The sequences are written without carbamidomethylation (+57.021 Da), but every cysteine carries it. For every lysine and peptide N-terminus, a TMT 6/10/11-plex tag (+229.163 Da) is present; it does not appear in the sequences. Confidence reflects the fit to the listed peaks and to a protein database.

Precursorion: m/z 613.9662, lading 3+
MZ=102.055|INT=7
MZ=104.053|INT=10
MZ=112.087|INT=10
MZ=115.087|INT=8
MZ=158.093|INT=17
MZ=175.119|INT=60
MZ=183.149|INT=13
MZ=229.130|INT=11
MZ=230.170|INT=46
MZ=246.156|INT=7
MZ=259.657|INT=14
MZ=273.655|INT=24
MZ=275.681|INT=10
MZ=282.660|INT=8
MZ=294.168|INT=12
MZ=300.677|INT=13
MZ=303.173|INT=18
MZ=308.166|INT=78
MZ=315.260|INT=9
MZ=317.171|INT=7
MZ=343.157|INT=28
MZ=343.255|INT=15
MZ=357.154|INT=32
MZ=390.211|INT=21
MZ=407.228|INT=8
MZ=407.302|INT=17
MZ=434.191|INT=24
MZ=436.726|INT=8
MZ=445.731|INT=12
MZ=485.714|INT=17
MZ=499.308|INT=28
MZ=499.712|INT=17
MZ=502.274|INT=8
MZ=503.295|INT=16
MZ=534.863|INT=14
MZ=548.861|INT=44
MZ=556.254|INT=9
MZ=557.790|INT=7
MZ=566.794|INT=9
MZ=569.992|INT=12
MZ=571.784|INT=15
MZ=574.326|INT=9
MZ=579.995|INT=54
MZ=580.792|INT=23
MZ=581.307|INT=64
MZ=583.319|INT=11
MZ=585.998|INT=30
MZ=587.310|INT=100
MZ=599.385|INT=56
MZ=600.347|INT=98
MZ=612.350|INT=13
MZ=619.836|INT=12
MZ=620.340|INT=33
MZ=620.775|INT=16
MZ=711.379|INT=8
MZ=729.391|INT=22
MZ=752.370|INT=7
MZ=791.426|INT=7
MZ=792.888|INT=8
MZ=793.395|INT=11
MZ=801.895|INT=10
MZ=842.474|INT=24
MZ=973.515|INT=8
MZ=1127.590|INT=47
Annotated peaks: 102.06 = imm(E), 104.05 = imm(M), 112.09 = imm(R-NH3), 158.09 = y1-NH3, 175.12 = y1, 229.13 = y2-NH3, 230.17 = intact tag, 246.16 = y2, 273.66 = b2++, 300.68 = y6++, 308.17 = b3-H3PO4++, 357.15 = b3++, 390.21 = y4, 434.19 = b5++, 499.71 = b6++, 503.30 = y5, 556.25 = b7++, 571.78 = b8-H3PO4++, 581.31 = p-H3PO4+++, 583.32 = y6-NH3, 600.35 = y6, 620.78 = b8++, 711.38 = y7-H2O, 729.39 = y7, 842.47 = y8, 973.52 = y9, 1127.59 = y11
Best match: CRS[+79.9663]PGMLEPLGSAR
Reliability: almost certain
Other contenders: none in contention
Chemical formula: C70[13C]4H128N22[15N]O25PS2; Calculated mass: 1838.8735 Da; Precursor error: +1.8 ppm; Cleavages seen: 10 of 13; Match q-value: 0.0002; Residues the ladder does not order: C1-R2, P4-G5, G11-S12

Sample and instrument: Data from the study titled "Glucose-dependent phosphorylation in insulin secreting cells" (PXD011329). The sample is from Rattus norvegicus. Recorded for this sample: strain: INS-1E; material: cell lysate; medium: Krebs-Ringer bicarbonate HEPES buffer; extract: TiO2 phosphopeptide-enriched; multiplexed conditions: high glucose 16.7 mM and low glucose 2.5 mM at 5, 30 and 60 min. Digestion of the proteins employed trypsin. Instrument used: LTQ Orbitrap Elite.